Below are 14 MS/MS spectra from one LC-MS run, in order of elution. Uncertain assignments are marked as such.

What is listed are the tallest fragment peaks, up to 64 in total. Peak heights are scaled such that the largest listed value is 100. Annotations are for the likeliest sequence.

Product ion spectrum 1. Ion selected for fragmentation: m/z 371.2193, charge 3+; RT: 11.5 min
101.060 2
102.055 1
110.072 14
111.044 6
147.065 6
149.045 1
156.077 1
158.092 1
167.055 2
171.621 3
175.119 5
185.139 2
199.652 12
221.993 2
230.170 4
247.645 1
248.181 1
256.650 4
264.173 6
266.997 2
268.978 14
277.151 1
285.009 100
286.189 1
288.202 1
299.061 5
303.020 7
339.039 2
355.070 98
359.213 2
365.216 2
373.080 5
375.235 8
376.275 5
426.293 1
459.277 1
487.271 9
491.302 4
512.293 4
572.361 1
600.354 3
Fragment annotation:
ion	m/z
y1	175.119
y2	288.202
y3	375.235
y4	512.293
y4^2+	256.650
b1	359.213
b2	487.271
b3	600.354
y1-NH3	158.092
y4-H2O^2+	247.645
a2	459.277
a3	572.361
parent-H2O^3+	365.216
immonium E	102.055
immonium H	110.072
whole tag	230.170
Call: [+229.1629]-EQIHSLR
Match confidence: highly likely
Elemental formula: C45[13C]4H83N14[15N]O14; Error: +1.1 ppm; Intensity explained: 18%; Backbone bonds with an ion: 6 of 6; Source protein: Ferrous iron transport protein A (DQK91_19655, A0A6P1ZES1); Residues: 3-9; Species: Oceanidesulfovibrio marinus; Termini: one end was not made by the enzyme; Order taken from the database: none

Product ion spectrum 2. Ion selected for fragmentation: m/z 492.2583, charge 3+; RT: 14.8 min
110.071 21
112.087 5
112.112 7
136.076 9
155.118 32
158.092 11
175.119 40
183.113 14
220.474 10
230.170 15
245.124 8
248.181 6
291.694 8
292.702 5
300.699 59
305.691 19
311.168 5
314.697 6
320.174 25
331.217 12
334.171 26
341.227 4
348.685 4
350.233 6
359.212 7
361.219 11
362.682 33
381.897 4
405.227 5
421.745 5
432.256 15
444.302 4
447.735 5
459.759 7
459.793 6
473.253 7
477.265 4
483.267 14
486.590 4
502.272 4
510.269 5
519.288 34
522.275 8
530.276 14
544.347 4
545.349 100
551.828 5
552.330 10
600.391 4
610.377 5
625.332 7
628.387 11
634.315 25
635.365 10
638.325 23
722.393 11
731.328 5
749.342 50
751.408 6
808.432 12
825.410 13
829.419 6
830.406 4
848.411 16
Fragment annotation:
ion	m/z
y1	175.119
y4	510.269
y6	638.325
y7	751.408
y8	808.432
b2	473.253
b3	530.276
b4^2+	334.171
b5^2+	362.682
b7^2+	447.735
y1-NH3	158.092
immonium H	110.071
immonium R-NH3	112.087
immonium Y	136.076
whole tag	230.170
Call: [+229.1629]-QN[+0.9840]GHGLGAYTAR
Match confidence: more likely than not
Competing matches: [+229.1629]-Q[+0.9840]NGHGLGAYTAR - less likely
These differ only in where the modification sits.

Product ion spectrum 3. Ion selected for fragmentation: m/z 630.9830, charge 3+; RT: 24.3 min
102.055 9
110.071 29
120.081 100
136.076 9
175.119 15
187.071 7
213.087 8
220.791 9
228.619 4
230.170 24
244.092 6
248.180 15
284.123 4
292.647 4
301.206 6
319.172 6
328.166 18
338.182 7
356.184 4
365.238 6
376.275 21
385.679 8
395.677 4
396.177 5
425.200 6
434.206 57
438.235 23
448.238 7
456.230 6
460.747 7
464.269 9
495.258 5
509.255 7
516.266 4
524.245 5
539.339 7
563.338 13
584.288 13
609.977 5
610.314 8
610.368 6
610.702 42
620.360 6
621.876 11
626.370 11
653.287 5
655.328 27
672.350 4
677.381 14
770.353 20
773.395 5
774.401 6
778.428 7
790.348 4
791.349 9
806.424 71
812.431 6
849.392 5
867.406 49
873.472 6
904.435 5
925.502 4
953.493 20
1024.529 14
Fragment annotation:
ion	m/z
y1	175.119
y3	319.172
y4	456.230
y4^2+	228.619
y6	584.288
y6^2+	292.647
y7	655.328
y7^2+	328.166
y8	770.353
y8^2+	385.679
y9	867.406
y9^2+	434.206
b1	301.206
b2	464.269
b3	563.338
b4	620.360
b5	677.381
b6	806.424
b7	953.493
b8	1024.529
y5-H2O	509.255
y9-H2O	849.392
y9-H2O^2+	425.200
a6	778.428
a7	925.502
int. GE	187.071
int. PN[+0.9840]	213.087
int. GGE	244.092
int. APN[+0.9840]	284.123
immonium E	102.055
immonium H	110.071
immonium F	120.081
immonium Y	136.076
whole tag	230.170
Call: [+229.1629]-AYVGGEFAPN[+0.9840]AGAHSGR
Match confidence: almost certain
Elemental formula: C80[13C]4H124N23[15N]O26; Error: +2.6 ppm; Intensity explained: 70%; Backbone bonds with an ion: 14 of 16; Source protein: Dissimilatory-type sulfite reductase subunit alpha (dsrA, A0A6P1ZMT0); Residues: 253-269; Species: Oceanidesulfovibrio marinus; Order taken from the database: G12-A13, S15-G16

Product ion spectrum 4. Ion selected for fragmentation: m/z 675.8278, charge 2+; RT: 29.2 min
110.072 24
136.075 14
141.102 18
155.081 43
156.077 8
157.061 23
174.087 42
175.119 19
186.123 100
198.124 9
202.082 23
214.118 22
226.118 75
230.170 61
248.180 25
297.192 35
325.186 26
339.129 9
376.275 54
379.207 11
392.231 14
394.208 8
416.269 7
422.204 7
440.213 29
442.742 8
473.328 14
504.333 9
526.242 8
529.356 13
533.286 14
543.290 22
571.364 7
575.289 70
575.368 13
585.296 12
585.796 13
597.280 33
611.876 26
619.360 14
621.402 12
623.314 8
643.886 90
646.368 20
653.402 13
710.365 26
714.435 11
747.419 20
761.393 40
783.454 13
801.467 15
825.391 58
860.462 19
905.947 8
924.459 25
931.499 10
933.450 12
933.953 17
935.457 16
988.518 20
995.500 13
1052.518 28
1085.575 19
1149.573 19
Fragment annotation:
ion	m/z
y1	175.119
y3	379.207
y4	526.242
y5	597.280
y6	710.365
y7	825.391
y8	924.459
y9	995.500
y10	1052.518
y11	1149.573
y11^2+	575.289
b2	202.082
y5-CH4SO	533.286
y6-CH4SO	646.368
y7-CH4SO	761.393
y8-CH4SO	860.462
y9-CH4SO	931.499
y10-CH4SO	988.518
y11-CH4SO	1085.575
y11-CH4SO^2+	543.290
b4-NH3	339.129
a2	174.087
int. PGA	226.118
int. PGAV	325.186
int. PGAVD	440.213
Call: NSPGAVDIAM[+15.9949]FGR
Match confidence: almost certain
Elemental formula: C57H91N17O19S; Error: +0.9 ppm; Intensity explained: 45%; Backbone bonds with an ion: 10 of 12; Source protein: Type I-E CRISPR-associated protein Cas7/Cse4/CasC (cas7e, A0ABX6ND85); Residues: 192-204; Species: Oceanidesulfovibrio marinus; Order taken from the database: N1-S2, F11-G12

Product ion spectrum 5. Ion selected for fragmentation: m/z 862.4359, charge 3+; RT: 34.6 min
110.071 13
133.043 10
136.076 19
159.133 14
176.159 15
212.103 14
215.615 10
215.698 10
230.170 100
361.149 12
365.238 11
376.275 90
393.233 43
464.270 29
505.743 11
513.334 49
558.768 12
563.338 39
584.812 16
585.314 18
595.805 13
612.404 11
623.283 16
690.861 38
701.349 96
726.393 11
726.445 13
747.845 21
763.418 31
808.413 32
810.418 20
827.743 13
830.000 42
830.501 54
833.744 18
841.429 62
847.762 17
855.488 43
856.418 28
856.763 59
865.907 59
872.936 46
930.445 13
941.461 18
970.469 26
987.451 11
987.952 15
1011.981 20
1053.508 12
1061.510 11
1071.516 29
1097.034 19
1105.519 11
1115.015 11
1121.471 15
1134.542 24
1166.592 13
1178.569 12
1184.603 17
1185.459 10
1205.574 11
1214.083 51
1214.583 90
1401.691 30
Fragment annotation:
ion	m/z
y1	376.275
y2	513.334
y3	612.404
y4	726.445
y5	855.488
y8^2+	595.805
y10	1401.691
y10^2+	701.349
y12^2+	808.413
y13^2+	872.936
y14^2+	930.445
y15^2+	1011.981
y16^2+	1061.510
y17^2+	1097.034
b1	393.233
b2	464.270
b3	563.338
b5	841.429
b6	970.469
b7	1071.516
b8	1184.603
b17^2+	1105.519
b7-H2O	1053.508
b8-H2O	1166.592
a1	365.238
parent-NH3^3+	856.763
int. PN	212.103
immonium H	110.071
immonium Y	136.076
whole tag	230.170
Call: [+229.1629]-YAVYDETIPNPTDENVHK[+229.1629] with a sodium ion in place of a proton (+21.982 Da); the site is not settled
Match confidence: highly likely
Source protein: Iron-containing alcohol dehydrogenase (DQK91_21595, A0A6P1Z9T4); Residues: 66-83; Species: Oceanidesulfovibrio marinus

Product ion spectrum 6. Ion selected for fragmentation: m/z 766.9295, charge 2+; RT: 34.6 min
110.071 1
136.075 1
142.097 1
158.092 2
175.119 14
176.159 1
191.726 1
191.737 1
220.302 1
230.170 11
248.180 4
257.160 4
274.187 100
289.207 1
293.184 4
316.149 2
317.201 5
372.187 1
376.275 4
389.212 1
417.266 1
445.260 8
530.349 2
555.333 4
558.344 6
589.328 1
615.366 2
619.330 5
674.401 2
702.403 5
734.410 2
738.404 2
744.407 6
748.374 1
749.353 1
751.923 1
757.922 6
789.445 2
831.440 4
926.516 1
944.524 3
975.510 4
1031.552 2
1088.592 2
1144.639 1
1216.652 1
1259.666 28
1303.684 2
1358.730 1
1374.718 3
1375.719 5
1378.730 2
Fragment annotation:
ion	m/z
y1	175.119
y2	274.187
y3	389.212
y5	589.328
y7	789.445
y9	975.510
y10	1088.592
y11	1216.652
b1	317.201
b2	445.260
b3	558.344
b4	615.366
b5	744.407
b6	831.440
b7	944.524
b8	1031.552
b9	1144.639
b10	1259.666
b11	1358.730
y1-NH3	158.092
y2-NH3	257.160
y3-NH3	372.187
b7-H2O	926.516
a1	289.207
a2	417.266
a3	530.349
parent-H2O^2+	757.922
int. SLD	316.149
whole tag	230.170
Call: [+229.1629]-SQIGESISLDVR
Match confidence: almost certain
Elemental formula: C62[13C]4H114N17[15N]O23; Error: +2.3 ppm; Intensity explained: 80%; Backbone bonds with an ion: 11 of 11; Source protein: Outer membrane protein assembly factor BamA (bamA, A0A6P1ZCM2); Residues: 110-121; Species: Oceanidesulfovibrio marinus; Termini: one end was not made by the enzyme; Order taken from the database: none

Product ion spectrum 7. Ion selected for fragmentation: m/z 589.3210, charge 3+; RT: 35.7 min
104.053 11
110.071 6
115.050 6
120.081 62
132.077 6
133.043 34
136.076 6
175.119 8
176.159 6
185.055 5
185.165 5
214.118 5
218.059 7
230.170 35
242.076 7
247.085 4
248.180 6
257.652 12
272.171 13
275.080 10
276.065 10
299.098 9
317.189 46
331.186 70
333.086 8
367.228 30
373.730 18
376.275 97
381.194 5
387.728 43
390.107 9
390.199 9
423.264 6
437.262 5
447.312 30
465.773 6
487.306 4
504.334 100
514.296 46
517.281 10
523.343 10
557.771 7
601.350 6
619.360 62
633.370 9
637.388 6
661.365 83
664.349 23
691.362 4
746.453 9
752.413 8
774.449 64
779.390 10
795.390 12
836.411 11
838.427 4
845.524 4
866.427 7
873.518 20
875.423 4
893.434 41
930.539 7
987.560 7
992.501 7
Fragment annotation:
ion	m/z
y1	376.275
y2	447.312
y3	504.334
y4	619.360
y5	779.390
y5^2+	390.199
y6	836.411
y7	893.434
y8	992.501
b1	367.228
b2	514.296
b2^2+	257.652
b3	661.365
b3^2+	331.186
b4	774.449
b4^2+	387.728
b5	873.518
b5^2+	437.262
b6	930.539
b6^2+	465.773
b7	987.560
y3-NH3	487.306
y4-H2O	601.350
y5-H2O^2+	381.194
y7-H2O	875.423
y11-H2O^2+	691.362
a3	633.370
a4	746.453
a5	845.524
int. GG	115.050
int. VGG	214.118
int. GC[+57.0215]	218.059
int. GGC[+57.0215]	275.080
int. C[+57.0215]D	276.065
int. GC[+57.0215]D	333.086
int. GGC[+57.0215]D	390.107
immonium H	110.071
immonium F	120.081
immonium C(cam)	133.043
whole tag	230.170
Call: [+229.1629]-HFFLVGGC[+57.0215]DGAK[+229.1629]
Match confidence: almost certain
Elemental formula: C75[13C]8H126N18[15N]2O20S; Error: +1.4 ppm; Intensity explained: 80%; Backbone bonds with an ion: 11 of 11; Order taken from the database: none

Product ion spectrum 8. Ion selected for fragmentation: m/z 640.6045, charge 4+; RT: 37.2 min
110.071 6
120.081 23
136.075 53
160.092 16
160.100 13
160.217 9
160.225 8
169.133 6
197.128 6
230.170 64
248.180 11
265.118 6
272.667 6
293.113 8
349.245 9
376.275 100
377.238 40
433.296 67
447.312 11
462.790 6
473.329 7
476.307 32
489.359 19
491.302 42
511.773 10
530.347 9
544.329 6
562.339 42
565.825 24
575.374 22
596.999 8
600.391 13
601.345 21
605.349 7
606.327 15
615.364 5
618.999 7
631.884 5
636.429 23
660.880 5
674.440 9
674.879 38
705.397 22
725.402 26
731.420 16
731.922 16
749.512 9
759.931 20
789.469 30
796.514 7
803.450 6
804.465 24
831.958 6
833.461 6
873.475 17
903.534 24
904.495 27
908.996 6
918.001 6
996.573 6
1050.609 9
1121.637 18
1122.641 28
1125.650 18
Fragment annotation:
ion	m/z
y1	376.275
y2	433.296
y3	562.339
y4	725.402
y10^2+	606.327
b6^2+	565.825
b7^2+	601.345
b8^2+	674.879
b9^2+	731.420
b10^2+	759.931
b11^2+	803.450
b12^2+	831.958
b14^2+	918.001
y3-H2O	544.329
y3-H2O^2+	272.667
b13-H2O^2+	873.475
b14-H2O^2+	908.996
int. YE-CO	265.118
int. YE	293.113
immonium F	120.081
immonium Y	136.075
whole tag	230.170
b9^2+ M+1	731.922
Call: [+229.1629]-AK[+229.1629]DEIN[+0.9840]AFLGSGTAYEGK[+229.1629]
Match confidence: highly likely
Elemental formula: C106[13C]12H186N23[15N]3O36; Error: +2.0 ppm; Intensity explained: 50%; Backbone bonds with an ion: 11 of 17; Source protein: Polymer-forming cytoskeletal protein (DQK91_04625, A0A6P1ZJQ1); Residues: 2-19; Species: Oceanidesulfovibrio marinus; Order taken from the database: A1-N6, T13-A14

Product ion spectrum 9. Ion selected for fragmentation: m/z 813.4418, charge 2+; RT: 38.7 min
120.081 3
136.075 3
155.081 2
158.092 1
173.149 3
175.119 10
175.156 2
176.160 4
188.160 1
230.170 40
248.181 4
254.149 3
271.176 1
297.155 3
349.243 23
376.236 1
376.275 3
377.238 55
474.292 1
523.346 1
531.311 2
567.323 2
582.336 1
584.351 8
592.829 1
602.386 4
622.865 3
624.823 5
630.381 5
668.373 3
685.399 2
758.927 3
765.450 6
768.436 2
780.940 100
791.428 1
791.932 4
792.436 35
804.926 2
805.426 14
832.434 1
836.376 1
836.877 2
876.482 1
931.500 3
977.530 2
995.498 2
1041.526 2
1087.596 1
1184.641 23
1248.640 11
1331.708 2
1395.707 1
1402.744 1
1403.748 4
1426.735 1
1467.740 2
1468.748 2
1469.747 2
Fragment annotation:
ion	m/z
y1	175.119
y5	584.351
y6	685.399
y7	832.434
y8	995.498
y11	1248.640
y11^2+	624.823
b1	377.238
b2	474.292
b3	531.311
b4	630.381
b7	1041.526
y1-NH3	158.092
y2-NH3	271.176
y5-NH3	567.323
y6-NH3	668.373
y7-CH4SO	768.436
y8-CH4SO	931.500
y10-CH4SO	1087.596
y11-CH4SO	1184.641
b6-CH4SO	876.482
b7-CH4SO	977.530
a1	349.243
a4	602.386
parent-CH4SO^2+	780.940
int. PGV	254.149
int. PAQ	297.155
immonium F	120.081
immonium Y	136.075
whole tag	230.170
Call: [+229.1629]-FPGVYM[+15.9949]TPAQIR at M+1
Match confidence: almost certain
Elemental formula: C72[13C]4H118N17[15N]O19S; Intensity explained: 75%; Backbone bonds with an ion: 8 of 11; Source protein: sulfate adenylyltransferase (sat, A0A6P1ZKR7); Residues: 182-193; Species: Oceanidesulfovibrio marinus; Order taken from the database: P8-I11

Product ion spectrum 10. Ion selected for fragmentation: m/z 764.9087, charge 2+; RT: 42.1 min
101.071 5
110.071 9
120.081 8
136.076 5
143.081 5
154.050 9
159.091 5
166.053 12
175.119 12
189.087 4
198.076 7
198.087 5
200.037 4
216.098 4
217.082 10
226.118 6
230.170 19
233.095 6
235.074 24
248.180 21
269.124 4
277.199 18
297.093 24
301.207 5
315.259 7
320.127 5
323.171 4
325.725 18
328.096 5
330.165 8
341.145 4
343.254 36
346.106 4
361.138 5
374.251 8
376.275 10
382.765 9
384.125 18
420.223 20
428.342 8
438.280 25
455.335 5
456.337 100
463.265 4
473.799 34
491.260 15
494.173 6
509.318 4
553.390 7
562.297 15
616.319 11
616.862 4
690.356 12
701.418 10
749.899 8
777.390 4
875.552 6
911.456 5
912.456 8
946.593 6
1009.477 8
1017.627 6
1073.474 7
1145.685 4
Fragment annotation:
ion	m/z
y1	166.053
y2	297.093
y3	384.125
y10	1073.474
b1	343.254
b2	456.337
b3	553.390
b6	875.552
b7	946.593
b8	1017.627
b9	1145.685
y2-CH4SO	233.095
y3-CH4SO	320.127
y4-H2O	494.173
y10-CH4SO	1009.477
a1	315.259
a2	428.342
int. PPQ	323.171
int. PPPQ	420.223
int. PPPQA	491.260
int. PPPQAA	562.297
immonium Q	101.071
whole tag	230.170
Call: [+229.1629]-LIPPPQAAQSMM[+15.9949]
Match confidence: about even
Competing matches: [+229.1629]-LIPPPQAAQSM[+15.9949]M - less likely
These differ only in where the modification sits.
Source protein: FAD-binding protein (DQK91_10490, A0A6P1ZFW2); Residues: 213-224; Species: Oceanidesulfovibrio marinus

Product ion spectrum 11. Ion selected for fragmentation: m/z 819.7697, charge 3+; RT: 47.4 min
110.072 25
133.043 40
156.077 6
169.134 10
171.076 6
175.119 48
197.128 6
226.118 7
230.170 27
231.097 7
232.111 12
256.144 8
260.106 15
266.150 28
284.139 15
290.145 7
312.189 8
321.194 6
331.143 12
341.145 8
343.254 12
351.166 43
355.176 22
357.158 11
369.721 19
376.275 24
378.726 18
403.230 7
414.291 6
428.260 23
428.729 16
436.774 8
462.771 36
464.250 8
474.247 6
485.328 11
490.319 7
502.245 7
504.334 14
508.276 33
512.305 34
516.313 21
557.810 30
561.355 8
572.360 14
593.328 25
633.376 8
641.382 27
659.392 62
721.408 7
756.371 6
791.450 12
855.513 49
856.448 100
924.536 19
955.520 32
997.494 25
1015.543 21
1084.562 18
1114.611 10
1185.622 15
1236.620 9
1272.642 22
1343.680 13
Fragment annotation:
ion	m/z
y1	175.119
y2	290.145
y3	403.230
y4	516.313
y7	856.448
y7^2+	428.729
y8	955.520
y9	1084.562
y11	1272.642
y12	1343.680
b1	343.254
b2	414.291
b3	485.328
b4	572.360
b5	659.392
b7	855.513
b8	1015.543
b9	1114.611
b5-H2O	641.382
int. PV-CO	169.134
int. PV	197.128
int. PQ	226.118
int. TE	231.097
int. VC[+57.0215]-CO	232.111
int. VC[+57.0215]	260.106
int. C[+57.0215]VA	331.143
int. PQD	341.145
int. PVC[+57.0215]	357.158
immonium C(cam)	133.043
whole tag	230.170
Call: [+229.1629]-IAASSPVC[+57.0215]VASTEVPQDLLDR
Match confidence: almost certain
Elemental formula: C102[13C]4H178N27[15N]O36S; Error: +3.6 ppm; Intensity explained: 53%; Backbone bonds with an ion: 16 of 20; Source protein: Elongation factor Ts (tsf, A0A6P1ZKE4); Residues: 204-224; Species: Oceanidesulfovibrio marinus; Termini: one end was not made by the enzyme; Order taken from the database: P6-V7, S11-T12, P15-D17

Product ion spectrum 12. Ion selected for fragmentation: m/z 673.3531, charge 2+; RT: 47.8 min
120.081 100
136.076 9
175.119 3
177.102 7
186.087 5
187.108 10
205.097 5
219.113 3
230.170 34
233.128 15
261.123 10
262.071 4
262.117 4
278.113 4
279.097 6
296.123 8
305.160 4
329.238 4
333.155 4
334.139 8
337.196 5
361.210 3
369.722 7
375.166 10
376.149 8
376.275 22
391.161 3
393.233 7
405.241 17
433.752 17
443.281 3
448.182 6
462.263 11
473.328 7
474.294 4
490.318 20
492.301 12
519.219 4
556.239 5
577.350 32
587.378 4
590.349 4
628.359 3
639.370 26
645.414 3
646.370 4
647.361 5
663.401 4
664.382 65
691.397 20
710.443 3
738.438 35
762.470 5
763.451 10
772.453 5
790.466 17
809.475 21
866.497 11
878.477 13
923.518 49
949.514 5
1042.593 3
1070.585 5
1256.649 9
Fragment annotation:
ion	m/z
y2	296.123
y4	556.239
b1	329.238
b2	443.281
b3	590.349
b4	691.397
b5	790.466
y2-H2O	278.113
y2-NH3	279.097
b5-H2O	772.453
a4	663.401
a5	762.470
int. PYN	375.166
immonium F	120.081
immonium Y	136.076
whole tag	230.170
Call: [+229.1629]-VNFTVPYNY
Match confidence: more likely than not

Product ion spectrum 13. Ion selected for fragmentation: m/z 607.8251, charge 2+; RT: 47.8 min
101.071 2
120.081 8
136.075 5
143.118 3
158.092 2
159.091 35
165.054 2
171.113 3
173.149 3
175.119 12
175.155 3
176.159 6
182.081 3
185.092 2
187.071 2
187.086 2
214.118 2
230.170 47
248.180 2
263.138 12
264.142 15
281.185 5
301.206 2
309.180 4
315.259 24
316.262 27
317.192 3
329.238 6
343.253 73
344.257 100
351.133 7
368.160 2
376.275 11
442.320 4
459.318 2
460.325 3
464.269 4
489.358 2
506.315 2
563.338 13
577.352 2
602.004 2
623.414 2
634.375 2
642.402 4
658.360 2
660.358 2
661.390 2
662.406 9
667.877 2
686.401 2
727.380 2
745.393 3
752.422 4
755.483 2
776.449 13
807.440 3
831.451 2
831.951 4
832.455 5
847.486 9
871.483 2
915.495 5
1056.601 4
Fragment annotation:
ion	m/z
y1	182.081
y2	368.160
b1	301.206
b2	464.269
b3	563.338
b4	662.406
b5	776.449
b6	847.486
immonium Y	136.075
immonium W	159.091
whole tag	230.170
Call: [+229.1629]-AYVVNAWY
Match confidence: highly likely
Elemental formula: C57[13C]4H84N11[15N]O14; Error: +1.8 ppm; Intensity explained: 25%; Backbone bonds with an ion: 7 of 7; Termini: one end was not made by the enzyme; Order taken from the database: none

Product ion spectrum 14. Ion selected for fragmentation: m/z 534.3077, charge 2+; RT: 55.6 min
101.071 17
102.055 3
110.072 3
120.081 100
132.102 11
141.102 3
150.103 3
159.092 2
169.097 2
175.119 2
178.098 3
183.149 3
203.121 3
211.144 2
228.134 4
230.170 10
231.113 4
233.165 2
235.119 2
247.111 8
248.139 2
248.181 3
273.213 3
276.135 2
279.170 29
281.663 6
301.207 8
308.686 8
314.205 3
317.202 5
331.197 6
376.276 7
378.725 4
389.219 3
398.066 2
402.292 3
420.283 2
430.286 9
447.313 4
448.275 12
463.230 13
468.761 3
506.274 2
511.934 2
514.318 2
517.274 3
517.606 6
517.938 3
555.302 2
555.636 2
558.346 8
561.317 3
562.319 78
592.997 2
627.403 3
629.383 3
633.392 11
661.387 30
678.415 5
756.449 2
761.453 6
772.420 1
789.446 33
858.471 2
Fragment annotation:
ion	m/z
y1	132.102
y2	279.170
b1	301.207
b2	448.275
b3	562.319
b4	661.387
b5	789.446
y3-H2O	389.219
b5-NH3	772.420
a1	273.213
a2	420.283
a4	633.392
a5	761.453
int. VQ	228.134
int. QF-CO	248.139
int. QF	276.135
immonium Q	101.071
immonium F	120.081
whole tag	230.170
Call: [+229.1629]-AFNVQFL
Match confidence: almost certain
Elemental formula: C49[13C]4H79N10[15N]O12; Error: -0.5 ppm; Intensity explained: 68%; Backbone bonds with an ion: 6 of 6; Source protein: Single-stranded DNA-binding protein (DQK91_13305, A0A6P1ZJ08); Residues: 102-108; Species: Oceanidesulfovibrio marinus; Termini: one end was not made by the enzyme; Order taken from the database: none

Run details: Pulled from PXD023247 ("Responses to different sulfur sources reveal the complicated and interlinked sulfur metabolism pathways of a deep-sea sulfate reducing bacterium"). Sampled organism(s): Oceanidesulfovibrio marinus. The sample: run type: fraction series; strain: CS1; material: cells. Proteins were subjected to digestion with trypsin. Fragmentation: HCD; instrument: Q Exactive Plus.